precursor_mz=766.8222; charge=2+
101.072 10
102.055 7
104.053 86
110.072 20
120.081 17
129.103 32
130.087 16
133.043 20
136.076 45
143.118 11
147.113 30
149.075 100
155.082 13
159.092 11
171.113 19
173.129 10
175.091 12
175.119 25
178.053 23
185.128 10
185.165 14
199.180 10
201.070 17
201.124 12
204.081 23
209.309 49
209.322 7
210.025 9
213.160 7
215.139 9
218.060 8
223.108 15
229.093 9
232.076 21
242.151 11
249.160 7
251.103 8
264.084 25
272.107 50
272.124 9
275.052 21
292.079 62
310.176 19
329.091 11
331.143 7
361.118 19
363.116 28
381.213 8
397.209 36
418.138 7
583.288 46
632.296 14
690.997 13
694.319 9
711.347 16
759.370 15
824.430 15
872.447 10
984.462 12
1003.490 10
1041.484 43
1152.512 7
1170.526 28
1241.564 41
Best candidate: MC(cam)AEGC(cam)LQWSYK [0.99]
Theoretical neutral mass: 1531.6258 Da
Backbone bonds with an ion: 10 of 11
Observed mass: 1531.630 Da
Stretches of unproven order: M1-C2
Peak assignments: 101.072 (immonium Q) | 102.055 (immonium E) | 104.053 (immonium M) | 129.103 (y1-H2O) | 130.087 (y1-NH3) | 133.043 (immonium C(cam)) | 136.076 (immonium Y) | 147.113 (y1) | 159.092 (immonium W) | 204.081 (C(cam)A-CO internal) | 218.060 (GC(cam) internal) | 223.108 (SY-CO internal) | 232.076 (C(cam)A internal) | 242.151 (LQ internal) | 251.103 (SY internal) | 264.084 (a2) | 292.079 (b2) | 310.176 (y2) | 331.143 (GC(cam)L internal) | 361.118 (C(cam)AE internal) | 363.116 (b3) | 397.209 (y3) | 418.138 (C(cam)AEG internal) | 583.288 (y4) | 694.319 (y5-NH3) | 711.347 (y5) | 824.430 (y6) | 984.462 (y7) | 1041.484 (y8) | 1152.512 (y9-H2O) | 1170.526 (y9) | 1241.564 (y10)
Apparently also in the isolation window: VDNNSMIGSAYSFK, 2+, precursor 766.86. Ions: 381.213 (y3) | 759.370 (y7) | 872.447 (y8) | 1003.490 (y9)

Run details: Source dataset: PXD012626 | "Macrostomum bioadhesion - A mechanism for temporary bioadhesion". Sample origin: Macrostomum lignano. Recorded for this sample: strain: DV1; material: tail tissue; extract: deglycosylated. Proteins were proteolysed with trypsin. Run on Q Exactive, fragmented with HCD.